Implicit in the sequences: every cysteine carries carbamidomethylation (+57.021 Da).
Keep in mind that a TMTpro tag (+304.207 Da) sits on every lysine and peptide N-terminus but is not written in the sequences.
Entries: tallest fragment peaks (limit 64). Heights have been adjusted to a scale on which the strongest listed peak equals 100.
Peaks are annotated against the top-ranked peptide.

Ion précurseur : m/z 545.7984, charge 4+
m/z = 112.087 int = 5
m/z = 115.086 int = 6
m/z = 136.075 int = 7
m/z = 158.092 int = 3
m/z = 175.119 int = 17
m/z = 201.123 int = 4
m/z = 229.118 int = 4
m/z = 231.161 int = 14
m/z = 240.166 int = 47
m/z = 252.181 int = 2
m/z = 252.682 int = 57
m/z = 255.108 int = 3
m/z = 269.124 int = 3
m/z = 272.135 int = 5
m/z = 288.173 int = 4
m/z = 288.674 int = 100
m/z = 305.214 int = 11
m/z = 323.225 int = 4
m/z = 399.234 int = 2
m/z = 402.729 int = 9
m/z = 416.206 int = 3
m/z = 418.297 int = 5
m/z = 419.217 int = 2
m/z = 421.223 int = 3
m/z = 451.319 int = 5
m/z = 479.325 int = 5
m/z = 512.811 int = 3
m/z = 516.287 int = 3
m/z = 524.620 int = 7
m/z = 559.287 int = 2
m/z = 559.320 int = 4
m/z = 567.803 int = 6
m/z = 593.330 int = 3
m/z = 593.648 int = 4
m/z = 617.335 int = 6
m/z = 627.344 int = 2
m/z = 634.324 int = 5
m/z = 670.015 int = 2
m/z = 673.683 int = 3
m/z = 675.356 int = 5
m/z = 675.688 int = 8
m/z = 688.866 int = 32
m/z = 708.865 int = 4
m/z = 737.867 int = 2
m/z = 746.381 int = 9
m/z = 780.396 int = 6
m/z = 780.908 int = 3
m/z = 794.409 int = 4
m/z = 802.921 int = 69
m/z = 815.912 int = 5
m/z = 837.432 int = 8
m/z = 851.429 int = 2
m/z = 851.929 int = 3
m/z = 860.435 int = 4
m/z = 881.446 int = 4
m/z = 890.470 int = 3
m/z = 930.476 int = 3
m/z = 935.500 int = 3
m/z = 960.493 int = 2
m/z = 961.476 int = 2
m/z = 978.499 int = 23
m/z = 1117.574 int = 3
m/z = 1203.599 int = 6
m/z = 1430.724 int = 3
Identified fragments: 175.119 [y1]; 516.287 [y4]; 617.335 [y5]; 780.396 [y6]; 881.446 [y7]; 978.499 [y8]; 567.803 [y9 2+]; 688.866 [y11 2+]; 746.381 [y12 2+]; 802.921 [y13 2+]; 860.435 [y14 2+]; 231.161 [b1 2+]; 288.674 [b2 2+]; 402.729 [b4 2+]; 593.648 [b12 3+]; 158.092 [y1-NH3]; 272.135 [y2-NH3]; 960.493 [y8-H2O]; 961.476 [y8-NH3]; 1117.574 [y9-NH3]; 559.287 [y9-NH3 2+]; 737.867 [y12-NH3 2+]; 794.409 [y13-NH3 2+]; 851.429 [y14-H2O 2+]; 851.929 [y14-NH3 2+]; 559.320 [b2-NH3]; 593.330 [b7-NH3 2+]; 201.123 [int. N[+0.9840]L-CO]; 229.118 [int. N[+0.9840]L]; 399.234 [int. IER]; 112.087 [R-NH3 immonium]; 136.075 [Y immonium]; 305.214 [tag ion]
Peptide: RN[+0.9840]LDIERPTYTNLNR
Probability: 99%
Runners-up: nothing close
PTMs: deamidation on N2 | Molecular formula: C87[13C]7H155N27[15N]2O30 | Mass error: -1.2 ppm | Intensity explained: 63%

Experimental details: Sample origin: Homo sapiens. Enzyme: trypsin. Instrument: Orbitrap Exploris 480 (fragmentation by HCD).